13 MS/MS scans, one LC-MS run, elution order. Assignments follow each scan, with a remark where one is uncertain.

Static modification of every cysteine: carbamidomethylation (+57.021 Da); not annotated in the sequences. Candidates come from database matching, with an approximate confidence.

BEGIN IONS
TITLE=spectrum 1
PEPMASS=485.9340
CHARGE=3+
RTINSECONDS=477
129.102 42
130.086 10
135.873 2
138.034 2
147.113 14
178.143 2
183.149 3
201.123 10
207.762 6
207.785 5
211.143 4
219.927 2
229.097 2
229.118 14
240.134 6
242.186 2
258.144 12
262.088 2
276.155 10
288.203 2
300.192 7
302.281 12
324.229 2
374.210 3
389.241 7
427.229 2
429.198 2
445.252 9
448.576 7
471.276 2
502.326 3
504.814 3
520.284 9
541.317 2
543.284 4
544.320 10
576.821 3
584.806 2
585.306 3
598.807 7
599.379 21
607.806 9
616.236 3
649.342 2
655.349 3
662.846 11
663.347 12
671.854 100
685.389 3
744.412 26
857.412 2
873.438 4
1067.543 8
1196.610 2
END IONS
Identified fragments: 671.854 [y13++]; 129.102 [y1-H2O+]; 147.113 [y1+]; 663.347 [y13-NH3++]; 662.846 [y13-H2O++]; 130.086 [y1-NH3+]; 201.123 [b2+]; 1067.543 [b11+]; 598.807 [b12++]; 389.241 [y3+]; 685.389 [b7+]; 655.349 [b13++]; 1196.610 [b12+]; 242.186 [y2-H2O+]
Matches:
1. LSKSTAPGHTSQ(+0.98)LK	outside chance, 25%
2. something unlisted	favoured, 75%
Precursor neutral mass: 1454.780 Da

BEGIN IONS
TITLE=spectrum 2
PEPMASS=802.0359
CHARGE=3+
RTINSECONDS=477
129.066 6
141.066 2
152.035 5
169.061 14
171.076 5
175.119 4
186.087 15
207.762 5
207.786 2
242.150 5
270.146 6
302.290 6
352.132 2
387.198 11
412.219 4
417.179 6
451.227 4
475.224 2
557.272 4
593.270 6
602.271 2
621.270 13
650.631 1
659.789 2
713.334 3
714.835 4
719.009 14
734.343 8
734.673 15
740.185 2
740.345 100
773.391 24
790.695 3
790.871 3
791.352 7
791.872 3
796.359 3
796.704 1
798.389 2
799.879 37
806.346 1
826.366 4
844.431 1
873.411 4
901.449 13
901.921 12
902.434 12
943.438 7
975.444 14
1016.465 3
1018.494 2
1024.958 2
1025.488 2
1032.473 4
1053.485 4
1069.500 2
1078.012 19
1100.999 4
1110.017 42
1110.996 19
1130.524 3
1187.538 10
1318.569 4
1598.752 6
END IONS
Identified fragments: 740.345 [y22+++]; 1110.017 [y22++]; 799.879 [y16++]; 773.391 [y7+]; 1078.012 [y22-CH4SO++]; 186.087 [b2+]; 169.061 [b2-NH3+]; 975.444 [y19++]; 621.270 [int(P(+15.99)GVM(+15.99)GF)]; 901.449 [y9+]; 901.921 [y18++]; 387.198 [y7++]; 1187.538 [y12+]; 734.343 [y15-H2O++]; 943.438 [y19-CH4SO++]; 270.146 [int(P(+15.99)GV)]; 1598.752 [y16+]; 129.066 [int(GA)]; 417.179 [int(P(+15.99)GVM(+15.99))]; 171.076 [int(P(+15.99)G)]; 242.150 [int(P(+15.99)K)]; 1053.485 [y21++]; 873.411 [y17++]; 714.835 [y14++]; 175.119 [y1+]; 451.227 [y9++]; 1100.999 [y22-H2O++]; 412.219 [int(P(+15.99)GP(+15.99)K)]; 1016.465 [y10+]; 796.359 [precursor-NH3+++]; 790.871 [y16-H2O++]; 1130.524 [y11+]; 475.224 [y4+]; 352.132 [int(M(+15.99)GF)]; 844.431 [y8+]; 806.346 [b8+]
Matches:
1. GQP(+15.99)GVM(+15.99)GFP(+15.99)GP(+15.99)KGNDGAP(+15.99)GKNGER	favoured, 75%
2. something unlisted	outside chance, 25%
Precursor neutral mass: 2403.086 Da

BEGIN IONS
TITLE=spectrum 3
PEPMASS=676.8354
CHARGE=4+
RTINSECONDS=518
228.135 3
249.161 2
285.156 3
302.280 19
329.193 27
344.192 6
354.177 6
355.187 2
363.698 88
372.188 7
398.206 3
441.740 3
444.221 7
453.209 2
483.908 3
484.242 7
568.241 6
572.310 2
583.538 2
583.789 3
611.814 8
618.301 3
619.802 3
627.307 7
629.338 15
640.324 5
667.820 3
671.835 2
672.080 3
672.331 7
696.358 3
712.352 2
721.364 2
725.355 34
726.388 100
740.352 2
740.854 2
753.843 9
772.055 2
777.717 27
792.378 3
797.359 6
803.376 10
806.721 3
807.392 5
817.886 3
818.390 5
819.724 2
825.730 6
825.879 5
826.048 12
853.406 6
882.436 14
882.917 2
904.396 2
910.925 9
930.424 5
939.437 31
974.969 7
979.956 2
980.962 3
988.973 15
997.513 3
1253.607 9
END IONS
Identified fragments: 726.388 [y8+]; 363.698 [y8++]; 988.973 [b19++]; 629.338 [y7+]; 672.331 [precursor-NH3++++ iso1]; 672.080 [precursor-NH3++++]; 572.310 [y6+]; 671.835 [precursor-H2O++++]; 355.187 [y8-NH3++]
Matches:
1. DGVERCSCPLLPPRGPGAGPGVGGPSR via the M+2 peak	uncertain, 60%
2. something unlisted	uncertain, 40%
Precursor neutral mass: 2703.312 Da (M+2 peak)

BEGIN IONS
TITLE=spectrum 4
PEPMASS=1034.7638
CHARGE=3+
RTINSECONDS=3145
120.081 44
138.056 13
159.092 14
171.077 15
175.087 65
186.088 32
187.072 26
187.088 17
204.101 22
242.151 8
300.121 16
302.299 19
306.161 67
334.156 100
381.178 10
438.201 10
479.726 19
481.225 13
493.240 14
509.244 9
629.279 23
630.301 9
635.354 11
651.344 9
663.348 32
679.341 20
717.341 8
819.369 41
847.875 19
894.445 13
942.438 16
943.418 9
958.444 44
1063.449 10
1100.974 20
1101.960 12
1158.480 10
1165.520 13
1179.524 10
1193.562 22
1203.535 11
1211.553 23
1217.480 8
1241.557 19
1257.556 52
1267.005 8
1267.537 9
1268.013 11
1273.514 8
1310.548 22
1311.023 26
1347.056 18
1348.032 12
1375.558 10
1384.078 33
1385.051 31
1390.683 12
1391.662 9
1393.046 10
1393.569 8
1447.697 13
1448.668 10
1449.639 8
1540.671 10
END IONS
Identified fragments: 334.156 [b2+]; 306.161 [a2+]; 120.081 [imm(F)]; 1384.078 [y24++]; 186.088 [y2-H2O+]; 187.072 [y2-NH3+]; 204.101 [y2+]; 1310.548 [y23++]; 1100.974 [y19++]; 159.092 [imm(W)]; 481.225 [b3+]; 1063.449 [y18-H2O++]; 1158.480 [y20++]; 1375.558 [y24-NH3++]; 943.418 [y15++]; 1267.005 [y22++]
Matches:
1. FWFSGCN(+0.98)GSGNRFNSEKECQETCIQG via the M+2 peak	probable, 85%
2. something unlisted	outside chance, 15%
Modifications: deamidation on N7
Formula: C129H186N38O46S3
Cleavages seen: 7 of 25
Precursor neutral mass: 3101.270 Da (M+2 peak)

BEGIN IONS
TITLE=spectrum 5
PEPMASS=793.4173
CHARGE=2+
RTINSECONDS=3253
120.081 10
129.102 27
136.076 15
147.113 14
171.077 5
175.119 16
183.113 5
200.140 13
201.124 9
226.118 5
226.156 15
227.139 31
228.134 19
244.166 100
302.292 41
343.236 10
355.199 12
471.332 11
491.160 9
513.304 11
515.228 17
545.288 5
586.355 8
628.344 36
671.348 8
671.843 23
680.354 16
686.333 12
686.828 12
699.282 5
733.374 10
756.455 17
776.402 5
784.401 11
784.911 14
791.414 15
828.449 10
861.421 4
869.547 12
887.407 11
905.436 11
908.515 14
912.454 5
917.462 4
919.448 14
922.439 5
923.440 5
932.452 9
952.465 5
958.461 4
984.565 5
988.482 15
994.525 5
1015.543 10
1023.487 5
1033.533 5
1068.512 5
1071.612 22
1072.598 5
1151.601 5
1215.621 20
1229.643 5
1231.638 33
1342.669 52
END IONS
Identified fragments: 244.166 [y2+]; 1342.669 [b12+]; 1231.638 [y11+]; 227.139 [b2+]; 129.102 [y1-H2O+]; 671.843 [b12++]; 1071.612 [y10+]; 228.134 [int(VQ)]; 515.228 [b4+]; 756.455 [y7+]; 680.354 [y12++]; 226.156 [y2-H2O+]; 147.113 [y1+]; 784.911 [precursor-NH3++]; 200.140 [int(VQ-CO)]; 355.199 [b3+]; 869.547 [y8+]; 887.407 [b8+]; 784.401 [precursor-H2O++]; 471.332 [y4+]; 343.236 [y3+]; 491.160 [int(QCSD)]; 671.348 [y12-H2O++]; 586.355 [y5+]; 699.282 [b6-H2O+]; 984.565 [y9+]
Matches:
1. (+27.99)-VVQCSDLGLDKVPK	probable, 85%
2. something unlisted	outside chance, 15%
Modifications: formylation on the N-terminus
Formula: C68H116N18O23S
Cleavages seen: 12 of 13
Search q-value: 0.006
Precursor neutral mass: 1584.820 Da

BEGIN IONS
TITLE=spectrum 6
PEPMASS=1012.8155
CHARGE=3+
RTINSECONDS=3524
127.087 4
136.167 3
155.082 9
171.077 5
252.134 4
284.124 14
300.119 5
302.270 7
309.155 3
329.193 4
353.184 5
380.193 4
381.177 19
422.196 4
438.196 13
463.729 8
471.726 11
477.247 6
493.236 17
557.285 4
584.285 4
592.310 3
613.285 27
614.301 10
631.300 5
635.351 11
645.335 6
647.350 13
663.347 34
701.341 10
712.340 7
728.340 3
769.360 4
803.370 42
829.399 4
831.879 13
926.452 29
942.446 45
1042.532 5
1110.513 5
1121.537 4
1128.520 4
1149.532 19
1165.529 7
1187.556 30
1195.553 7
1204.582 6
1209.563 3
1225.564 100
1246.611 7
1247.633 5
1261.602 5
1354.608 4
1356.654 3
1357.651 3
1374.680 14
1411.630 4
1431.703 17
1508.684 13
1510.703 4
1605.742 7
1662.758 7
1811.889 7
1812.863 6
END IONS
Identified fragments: 1225.564 [y13+]; 942.446 [y10+]; 803.370 [y17++]; 663.347 [b8+]; 1187.556 [y25++]; 613.285 [y13++]; 381.177 [int(PPGE)]; 1431.703 [b16+]; 284.124 [int(PGE)]; 1374.680 [b15+]; 1508.684 [y16+]; 438.196 [int(PGEPG)]; 831.879 [y18++]; 635.351 [a8+]; 471.726 [y10++]; 701.341 [y7+]; 155.082 [int(GP)]; 1662.758 [y18+]; 1811.889 [b20+]; 1246.611 [b14+]; 1605.742 [y17+]; 477.247 [int(PPGAPG)]; 645.335 [b8-H2O+]; 171.077 [int(P(+15.99)G)]; 1042.532 [b12+]; 300.119 [int(GEP(+15.99))]; 1110.513 [y23++]; 1128.520 [y12+]; 829.399 [y9+]; 252.134 [int(GPP)]; 1354.608 [y14+]; 1411.630 [y15+]; 329.193 [y3+]; 557.285 [y5+]; 584.285 [int(PGPQGF)]; 380.193 [int(PGPQ)]; 127.087 [int(GP-CO)]; 1357.651 [b15-NH3+]; 309.155 [int(GPPG)]; 592.310 [b7+]
Matches:
1. GLP(+15.99)GPPGAPGPQGFQGPPGEPGEP(+15.99)GASGPMGPR	outside chance, 35%
2. GLPGPP(+15.99)GAPGPQGFQGPPGEPGEP(+15.99)GASGPMGPR	outside chance, 35%
3. something unlisted	outside chance, 30%
These differ only in where the modification sits.
Precursor neutral mass: 3035.425 Da

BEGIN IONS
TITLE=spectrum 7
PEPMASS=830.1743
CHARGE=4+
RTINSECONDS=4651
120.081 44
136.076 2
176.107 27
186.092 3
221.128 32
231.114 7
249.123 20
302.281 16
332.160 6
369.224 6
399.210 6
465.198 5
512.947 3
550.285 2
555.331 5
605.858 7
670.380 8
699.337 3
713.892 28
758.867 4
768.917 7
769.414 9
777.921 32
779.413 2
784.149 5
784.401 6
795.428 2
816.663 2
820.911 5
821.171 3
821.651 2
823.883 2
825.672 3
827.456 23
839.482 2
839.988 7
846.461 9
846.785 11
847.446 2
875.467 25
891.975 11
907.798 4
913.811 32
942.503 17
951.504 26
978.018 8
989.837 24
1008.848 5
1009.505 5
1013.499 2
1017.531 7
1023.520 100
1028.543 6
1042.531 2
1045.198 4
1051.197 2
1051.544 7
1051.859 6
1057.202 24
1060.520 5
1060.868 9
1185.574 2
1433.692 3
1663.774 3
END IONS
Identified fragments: 1023.520 [y27+++]; 120.081 [imm(F)]; 221.128 [a2+]; 913.811 [y24+++]; 777.921 [y13++]; 713.892 [y12++]; 951.504 [y25+++]; 875.467 [y23+++]; 1057.202 [y28+++]; 989.837 [y26+++]; 827.456 [y14++]; 249.123 [b2+]; 942.503 [y16++]; 891.975 [y15++]; 846.461 [y22+++]; 769.414 [y13-NH3++]; 670.380 [y11++]; 978.018 [y17++]; 605.858 [y10++]; 768.917 [y13-H2O++]; 231.114 [b2-H2O+]; 332.160 [b3-H2O+]; 1028.543 [y18++]; 369.224 [y3+]; 465.198 [b4+]; 555.331 [y9++]; 758.867 [b14-H2O++]; 1663.774 [b15+]; 1433.692 [b13+]; 825.672 [precursor-NH3++++]; 823.883 [b15-NH3++]; 795.428 [y6-NH3+]
Matches:
1. FTTDLDSPRDLTATEVQSETALLTWRPPR via the M+1 peak	probable, 85%
2. something unlisted	outside chance, 15%
Modifications: none
Formula: C145H230N40O49
Cleavages seen: 18 of 28
Precursor neutral mass: 3316.668 Da (M+1 peak)

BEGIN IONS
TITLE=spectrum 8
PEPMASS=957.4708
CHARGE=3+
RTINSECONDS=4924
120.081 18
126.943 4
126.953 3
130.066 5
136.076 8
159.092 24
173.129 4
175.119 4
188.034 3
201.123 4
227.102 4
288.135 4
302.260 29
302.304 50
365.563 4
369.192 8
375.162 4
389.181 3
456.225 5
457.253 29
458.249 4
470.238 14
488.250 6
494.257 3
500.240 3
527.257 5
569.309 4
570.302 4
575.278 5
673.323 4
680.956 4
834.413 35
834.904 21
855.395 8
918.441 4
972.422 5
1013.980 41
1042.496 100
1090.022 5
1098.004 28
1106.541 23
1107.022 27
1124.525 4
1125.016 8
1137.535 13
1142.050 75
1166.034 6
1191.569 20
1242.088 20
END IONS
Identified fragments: 1042.496 [y18++]; 1142.050 [y20++]; 1013.980 [y17++]; 834.413 [y14++]; 457.253 [y4+]; 1098.004 [y19-NH3++]; 159.092 [imm(W)]; 1106.541 [y19++]; 1242.088 [y22++]; 1191.569 [y21++]; 120.081 [imm(F)]; 470.238 [b4-H2O+]; 369.192 [b3-H2O+]; 136.076 [imm(Y)]; 488.250 [b4+]; 1090.022 [b19-H2O++]; 201.123 [b2+]; 673.323 [y6+]; 569.309 [b5-H2O+]; 173.129 [a2+]; 288.135 [int(WT)]; 175.119 [y1+]
Matches:
1. LSWTVAQGPFDSFVVQYRDTDGQPR via the M+1 peak	probable, 90%
Modifications: none
Formula: C129H189N35O40
Cleavages seen: 11 of 24
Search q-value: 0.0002
Precursor neutral mass: 2869.391 Da (M+1 peak)

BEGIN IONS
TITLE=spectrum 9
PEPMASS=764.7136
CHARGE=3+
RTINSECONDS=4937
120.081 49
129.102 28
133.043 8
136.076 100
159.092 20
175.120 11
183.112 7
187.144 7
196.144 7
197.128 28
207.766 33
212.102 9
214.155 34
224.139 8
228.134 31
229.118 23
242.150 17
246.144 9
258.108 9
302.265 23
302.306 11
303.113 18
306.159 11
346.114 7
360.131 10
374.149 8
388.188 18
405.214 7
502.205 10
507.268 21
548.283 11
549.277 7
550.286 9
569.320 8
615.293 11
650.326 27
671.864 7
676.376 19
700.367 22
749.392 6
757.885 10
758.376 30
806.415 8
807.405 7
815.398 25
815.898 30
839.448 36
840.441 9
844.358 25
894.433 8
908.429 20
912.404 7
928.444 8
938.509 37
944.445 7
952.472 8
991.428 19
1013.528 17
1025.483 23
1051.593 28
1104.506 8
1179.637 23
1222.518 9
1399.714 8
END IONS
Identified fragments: 136.076 [imm(Y)]; 938.509 [y7+]; 839.448 [y6+]; 214.155 [a2+]; 758.376 [precursor-H2O+++]; 815.898 [y13++ iso1]; 1051.593 [y8+]; 815.398 [y13++]; 1025.483 [y16++]; 1179.637 [y9+]; 700.367 [y11++]; 908.429 [y14++]; 159.092 [imm(W)]; 676.376 [y5+]; 388.188 [b3-NH3+]; 242.150 [b2+]; 548.283 [y4+]; 175.120 [y1+]; 306.159 [y2+]; 757.885 [y12++]; 1222.518 [b10-H2O+]; 224.139 [b2-H2O+]; 1399.714 [y11+]; 405.214 [b3+]; 671.864 [y10++]
Matches:
1. QLYAWDDGYQIVYKLEMR via the M+1 peak	secure, 99%
Modifications: none
Formula: C106H155N25O30S
Cleavages seen: 15 of 17
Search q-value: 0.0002
Precursor neutral mass: 2291.119 Da (M+1 peak)

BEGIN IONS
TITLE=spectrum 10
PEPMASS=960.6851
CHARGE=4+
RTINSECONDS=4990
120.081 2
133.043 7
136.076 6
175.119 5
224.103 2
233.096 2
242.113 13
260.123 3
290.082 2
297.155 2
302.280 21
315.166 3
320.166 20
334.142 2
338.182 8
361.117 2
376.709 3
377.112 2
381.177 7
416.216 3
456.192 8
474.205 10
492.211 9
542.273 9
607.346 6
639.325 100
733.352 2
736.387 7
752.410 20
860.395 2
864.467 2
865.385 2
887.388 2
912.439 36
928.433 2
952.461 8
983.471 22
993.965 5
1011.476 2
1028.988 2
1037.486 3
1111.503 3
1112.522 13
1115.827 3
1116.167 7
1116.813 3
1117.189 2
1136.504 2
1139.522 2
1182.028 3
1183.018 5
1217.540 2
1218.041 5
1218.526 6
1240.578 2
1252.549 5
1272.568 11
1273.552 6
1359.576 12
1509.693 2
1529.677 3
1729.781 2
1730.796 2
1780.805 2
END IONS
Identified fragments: 639.325 [y5+]; 912.439 [y7+]; 983.471 [y8+]; 320.166 [y5++]; 752.410 [y6+]; 242.113 [b3-H2O+]; 1112.522 [y9+]; 1359.576 [y11+]; 1272.568 [y10+]; 474.205 [b5-H2O+]; 492.211 [b5+]; 542.273 [y4+]; 338.182 [y2+]; 381.177 [int(PPAD)]; 1116.167 [y29+++ iso1]; 133.043 [imm(C(cam))]; 136.076 [imm(Y)]; 607.346 [int(PPADLI)]; 175.119 [y1+]; 1183.018 [b22++]; 260.123 [b3+]; 376.709 [y6++]; 1115.827 [y29+++]; 1529.677 [y13+]; 377.112 [int(SCE)]; 233.096 [int(TM)]; 361.117 [int(CEA)]; 887.388 [b16-NH3++]; 120.081 [imm(F)]; 290.082 [int(CE)]; 1780.805 [y31-NH3++]; 334.142 [int(TTM)]
Matches:
1. GTTMTPPADLIEKCDCPLGYSGLSCEACLPGFYR via the M+3 peak	probable, 90%
Modifications: only the fixed ones
Formula: C164H254N42O54S5
Cleavages seen: 14 of 33
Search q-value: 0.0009
Precursor neutral mass: 3838.711 Da (M+3 peak)

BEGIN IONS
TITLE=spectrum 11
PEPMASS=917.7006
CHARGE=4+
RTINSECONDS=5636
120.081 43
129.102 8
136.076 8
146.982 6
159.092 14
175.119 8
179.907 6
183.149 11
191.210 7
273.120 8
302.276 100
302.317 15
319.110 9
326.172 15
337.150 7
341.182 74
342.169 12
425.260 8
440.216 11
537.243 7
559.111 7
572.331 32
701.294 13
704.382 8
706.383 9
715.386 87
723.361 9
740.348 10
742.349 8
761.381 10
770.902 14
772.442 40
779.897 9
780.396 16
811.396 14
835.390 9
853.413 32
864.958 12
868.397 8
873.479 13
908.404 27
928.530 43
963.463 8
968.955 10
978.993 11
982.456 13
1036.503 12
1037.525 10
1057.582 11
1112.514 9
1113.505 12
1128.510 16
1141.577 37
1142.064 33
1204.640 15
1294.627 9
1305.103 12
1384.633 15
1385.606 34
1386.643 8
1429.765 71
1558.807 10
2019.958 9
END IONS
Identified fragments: 715.386 [y13++]; 1429.765 [y13+]; 120.081 [imm(F)]; 928.530 [y8+]; 772.442 [y6+]; 1141.577 [y21++]; 1385.606 [b13+]; 572.331 [y4+]; 853.413 [b8+]; 780.396 [y14++ iso1]; 326.172 [int(PLD)]; 1204.640 [y10+]; 770.902 [y14-H2O++]; 982.456 [b9+]; 1036.503 [y19++]; 864.958 [y16++]; 1113.505 [b10+]; 1057.582 [y9+]; 978.993 [y18++]; 1558.807 [y14+]; 740.348 [b7+]; 761.381 [y21+++]; 779.897 [y14++]; 706.383 [y13-H2O++]; 425.260 [y3+]; 175.119 [y1+]; 273.120 [int(SAN)]
Matches:
1. GM(+15.99)N(+0.98)ALHVLEMSANPLDNNGIEPGAFEGVTVFHIR via the M+1 peak	probable, 85%
2. something unlisted	outside chance, 15%
Modifications: oxidation on M2 and deamidation on N3
Formula: C160H248N44O51S2
Cleavages seen: 17 of 33
Precursor neutral mass: 3666.773 Da (M+1 peak)

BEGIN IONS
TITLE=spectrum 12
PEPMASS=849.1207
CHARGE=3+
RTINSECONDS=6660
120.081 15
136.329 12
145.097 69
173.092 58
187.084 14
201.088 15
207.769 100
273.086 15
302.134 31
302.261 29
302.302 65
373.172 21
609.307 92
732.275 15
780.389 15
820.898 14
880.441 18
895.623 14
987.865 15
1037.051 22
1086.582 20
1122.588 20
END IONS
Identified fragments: 609.307 [y5+]; 145.097 [a2+]; 173.092 [b2+]; 302.134 [b3+]; 1037.051 [y18++]; 373.172 [b4+]; 1086.582 [y19++]; 1122.588 [y10+]; 201.088 [int(AE)]; 120.081 [imm(F)]
Matches:
1. TAEAVNFATLLYKELTAVPYMAK via the M+1 peak	probable, 90%
Modifications: none
Formula: C118H186N26O34S
Cleavages seen: 6 of 22
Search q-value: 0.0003
Precursor neutral mass: 2544.340 Da (M+1 peak)

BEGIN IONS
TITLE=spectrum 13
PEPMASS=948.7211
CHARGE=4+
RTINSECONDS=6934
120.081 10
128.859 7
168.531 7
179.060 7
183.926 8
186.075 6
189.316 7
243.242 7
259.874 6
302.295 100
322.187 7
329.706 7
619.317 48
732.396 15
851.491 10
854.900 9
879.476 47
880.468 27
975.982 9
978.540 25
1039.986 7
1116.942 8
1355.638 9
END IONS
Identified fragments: 619.317 [y5+]; 879.476 [y7+]; 978.540 [y8+]; 732.396 [y6+]; 120.081 [imm(F)]; 1039.986 [b20++]; 322.187 [y2+]
Matches:
1. SSIM(+15.99)AFAIGNKGADQAELEEIAFDSSLVFIPAEFR via the M+2 peak	outside chance, 35%
2. SSIM(+15.99)AFAIGN(+0.98)KGADQAELEEIAFDSSLVFIPAEFR via the M+1 peak	outside chance, 20%
3. SSIM(+15.99)AFAIGNKGADQ(+0.98)AELEEIAFDSSLVFIPAEFR via the M+1 peak	outside chance, 5%
4. something unlisted	uncertain, 40%
The 1 Da shift has two readings: isotope or deamidation.
Precursor neutral mass: 3790.855 Da (M+2 peak)

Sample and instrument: The biological material was derived from Homo sapiens. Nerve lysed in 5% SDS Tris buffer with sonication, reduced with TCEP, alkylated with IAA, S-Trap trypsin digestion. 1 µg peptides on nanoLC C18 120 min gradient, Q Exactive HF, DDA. Conditions of this sample: material: sural nerve. The peptides come from proteins digested with trypsin. The peptide ions were fragmented by HCD; the mass spectrometer was Q Exactive HF.